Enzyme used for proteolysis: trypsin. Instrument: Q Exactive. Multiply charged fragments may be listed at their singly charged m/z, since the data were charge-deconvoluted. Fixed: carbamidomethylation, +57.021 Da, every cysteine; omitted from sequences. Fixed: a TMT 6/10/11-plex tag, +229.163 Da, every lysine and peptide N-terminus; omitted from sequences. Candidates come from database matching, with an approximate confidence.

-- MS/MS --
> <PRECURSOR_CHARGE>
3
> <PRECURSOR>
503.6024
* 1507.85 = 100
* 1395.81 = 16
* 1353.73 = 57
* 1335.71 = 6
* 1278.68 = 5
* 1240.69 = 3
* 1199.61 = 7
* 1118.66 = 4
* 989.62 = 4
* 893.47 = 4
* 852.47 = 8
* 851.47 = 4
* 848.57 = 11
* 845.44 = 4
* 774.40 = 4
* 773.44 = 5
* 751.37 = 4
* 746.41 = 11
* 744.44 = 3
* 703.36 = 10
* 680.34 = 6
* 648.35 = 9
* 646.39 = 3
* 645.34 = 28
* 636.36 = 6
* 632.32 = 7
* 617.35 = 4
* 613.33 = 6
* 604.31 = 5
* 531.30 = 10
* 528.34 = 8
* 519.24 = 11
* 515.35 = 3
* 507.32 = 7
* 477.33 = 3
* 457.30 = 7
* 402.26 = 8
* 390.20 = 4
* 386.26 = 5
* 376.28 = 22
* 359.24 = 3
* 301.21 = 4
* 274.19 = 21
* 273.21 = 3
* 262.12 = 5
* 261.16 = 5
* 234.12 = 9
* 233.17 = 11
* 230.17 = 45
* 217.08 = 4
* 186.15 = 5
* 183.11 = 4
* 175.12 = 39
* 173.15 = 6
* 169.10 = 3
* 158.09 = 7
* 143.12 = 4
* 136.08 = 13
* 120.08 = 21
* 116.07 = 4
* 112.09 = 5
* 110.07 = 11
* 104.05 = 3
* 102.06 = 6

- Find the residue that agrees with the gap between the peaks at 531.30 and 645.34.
  A residue mass of 114.04, that of asparagine (N), matches the observed gap of 114.04.

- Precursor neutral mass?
  (m/z − 1.00728) × 3 = 1507.785 Da.

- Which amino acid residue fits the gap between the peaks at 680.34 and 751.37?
  Between the peaks lies a gap of 71.03, matching alanine (A), for which the residue mass is 71.04.

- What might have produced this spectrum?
  TAENLAQYDVR (prob. 0.99)

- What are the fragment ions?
  - 102.06: imm. E
- 112.09: imm. R-17
- 136.08: imm. Y
- 158.09: y1-17
- 175.12: y1
- 230.17: tag ion
- 274.19: y2
- 402.26: b2
- 531.30: b3
- 617.35: a4
- 645.34: b4
- 680.34: y5
- 751.37: y6

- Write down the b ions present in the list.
  b2, b3 and b4.